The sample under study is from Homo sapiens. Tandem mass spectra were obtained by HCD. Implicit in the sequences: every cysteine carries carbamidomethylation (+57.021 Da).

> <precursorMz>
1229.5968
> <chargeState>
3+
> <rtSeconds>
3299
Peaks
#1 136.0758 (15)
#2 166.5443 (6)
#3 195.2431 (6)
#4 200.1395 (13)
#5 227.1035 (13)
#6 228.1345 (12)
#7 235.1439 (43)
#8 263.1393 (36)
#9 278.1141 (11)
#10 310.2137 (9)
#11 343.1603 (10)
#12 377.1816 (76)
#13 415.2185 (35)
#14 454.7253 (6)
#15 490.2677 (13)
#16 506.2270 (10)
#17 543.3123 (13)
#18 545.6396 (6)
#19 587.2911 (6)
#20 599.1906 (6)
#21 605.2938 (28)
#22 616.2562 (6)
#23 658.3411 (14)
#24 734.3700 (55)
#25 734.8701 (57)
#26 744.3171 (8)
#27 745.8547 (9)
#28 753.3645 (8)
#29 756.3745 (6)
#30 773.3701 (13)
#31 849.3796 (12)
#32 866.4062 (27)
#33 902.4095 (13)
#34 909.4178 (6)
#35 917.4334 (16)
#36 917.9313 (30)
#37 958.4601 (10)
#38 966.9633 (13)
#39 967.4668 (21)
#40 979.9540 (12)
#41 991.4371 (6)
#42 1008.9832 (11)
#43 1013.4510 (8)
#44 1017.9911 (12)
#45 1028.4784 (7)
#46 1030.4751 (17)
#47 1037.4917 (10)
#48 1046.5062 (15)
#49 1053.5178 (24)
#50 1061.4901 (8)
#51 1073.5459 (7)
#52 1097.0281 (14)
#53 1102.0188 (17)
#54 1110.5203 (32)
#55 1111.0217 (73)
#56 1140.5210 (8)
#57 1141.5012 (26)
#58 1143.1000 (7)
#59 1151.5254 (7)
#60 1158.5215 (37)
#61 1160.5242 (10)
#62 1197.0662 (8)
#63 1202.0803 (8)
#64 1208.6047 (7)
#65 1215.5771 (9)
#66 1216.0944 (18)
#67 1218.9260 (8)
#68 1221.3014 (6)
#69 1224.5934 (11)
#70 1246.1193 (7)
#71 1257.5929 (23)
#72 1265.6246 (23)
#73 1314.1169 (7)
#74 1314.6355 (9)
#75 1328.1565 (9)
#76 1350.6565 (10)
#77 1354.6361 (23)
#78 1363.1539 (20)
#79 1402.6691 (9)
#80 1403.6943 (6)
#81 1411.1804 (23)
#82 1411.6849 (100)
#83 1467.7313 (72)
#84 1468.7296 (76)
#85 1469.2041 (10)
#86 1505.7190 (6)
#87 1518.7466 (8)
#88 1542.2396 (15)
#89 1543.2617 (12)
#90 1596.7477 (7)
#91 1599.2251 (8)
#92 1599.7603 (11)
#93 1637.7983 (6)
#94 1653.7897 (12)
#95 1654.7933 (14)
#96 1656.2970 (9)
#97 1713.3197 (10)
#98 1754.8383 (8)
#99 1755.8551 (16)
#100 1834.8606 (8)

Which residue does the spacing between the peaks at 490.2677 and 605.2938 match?
The step is 115.0261; aspartate (D) has residue mass 115.0269 and matches it.

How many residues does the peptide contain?
33 residues in total.

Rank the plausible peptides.
1) VYNLDFNPPHVHGIDDVTGEPLVQQEDDKPEAV - 90%

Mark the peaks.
{"y4": 415.2185, "y5": 543.3123, "y6": 658.3411, "y7": 773.3701, "y8": 902.4095, "y9": 1030.4751, "y10": 1158.5215, "y11": 1257.5929, "y13": 1467.7313, "y13(2+)": 734.3700, "y14": 1596.7477, "y15": 1653.7897, "y16": 1754.8383, "y24(2+)": 1314.1169, "y26(2+)": 1411.1804, "b2": 263.1393, "b3": 377.1816, "b4": 490.2677, "b5": 605.2938, "b7": 866.4062, "b13(2+)": 745.8547, "b16(2+)": 917.4334, "b17(2+)": 966.9633, "b20(2+)": 1110.5203, "b22(2+)": 1215.5771, "y9-NH3": 1013.4510, "y10-H2O": 1140.5210, "y10-NH3": 1141.5012, "y26-NH3(2+)": 1402.6691, "b5-H2O": 587.2911, "b7-NH3": 849.3796, "b17-NH3(2+)": 958.4601, "b18-NH3(2+)": 1008.9832, "b19-NH3(2+)": 1037.4917, "b20-NH3(2+)": 1102.0188, "a2": 235.1439, "NL-CO internal": 200.1395, "EP internal": 227.1035, "NL internal": 228.1345, "YN internal": 278.1141, "PLV internal": 310.2137, "NLD internal": 343.1603, "YNLD internal": 506.2270, "Y immonium": 136.0758, "y13(2+) isotope": 734.8701, "b16(2+) isotope": 917.9313, "b17(2+) isotope": 967.4668, "b20(2+) isotope": 1111.0217, "y13 isotope": 1468.7296, "y15 isotope": 1654.7933, "y16 isotope": 1755.8551}

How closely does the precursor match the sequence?
We calculate m/z 1229.5918, so the error is +4.0 ppm.

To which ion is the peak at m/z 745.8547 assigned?
m/z 745.8547 is assigned as b13(2+), that is, the first 13 residues (VYNLDFNPPHVHG), charge 2+.

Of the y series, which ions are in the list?
y4, y5, y6, y7, y8, y9, y10, y11, y13, y14, y15, y16, y24 and y26.